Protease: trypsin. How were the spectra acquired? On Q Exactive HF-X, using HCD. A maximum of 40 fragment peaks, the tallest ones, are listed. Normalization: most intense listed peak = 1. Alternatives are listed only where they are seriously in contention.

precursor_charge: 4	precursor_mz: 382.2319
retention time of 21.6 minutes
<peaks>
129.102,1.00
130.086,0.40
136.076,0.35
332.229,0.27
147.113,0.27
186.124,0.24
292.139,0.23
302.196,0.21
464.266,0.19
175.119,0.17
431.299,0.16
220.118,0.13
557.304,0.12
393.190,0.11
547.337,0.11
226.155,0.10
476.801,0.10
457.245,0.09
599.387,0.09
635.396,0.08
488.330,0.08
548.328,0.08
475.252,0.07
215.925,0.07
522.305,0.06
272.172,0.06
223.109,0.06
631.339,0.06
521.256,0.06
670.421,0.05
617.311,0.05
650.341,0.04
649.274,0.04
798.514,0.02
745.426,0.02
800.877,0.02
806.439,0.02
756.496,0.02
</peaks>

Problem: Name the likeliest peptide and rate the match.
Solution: KSSATVGPKAPAVGKK, 99%

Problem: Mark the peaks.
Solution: 129.102 [y1-H2O], 130.086 [y1-NH3], 147.113 [y1], 332.229 [y3], 431.299 [y4], 457.245 [b5-H2O], 464.266 [b10^2], 475.252 [b5], 476.801 [y10^2], 599.387 [y6], 631.339 [b7], 670.421 [y7], 798.514 [y8]

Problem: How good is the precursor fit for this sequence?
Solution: With a calculated m/z of 382.2320, the error comes to -0.2 ppm.

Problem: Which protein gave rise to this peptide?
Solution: Histone H2AX (H2ax, P27661), residues 120 to 135.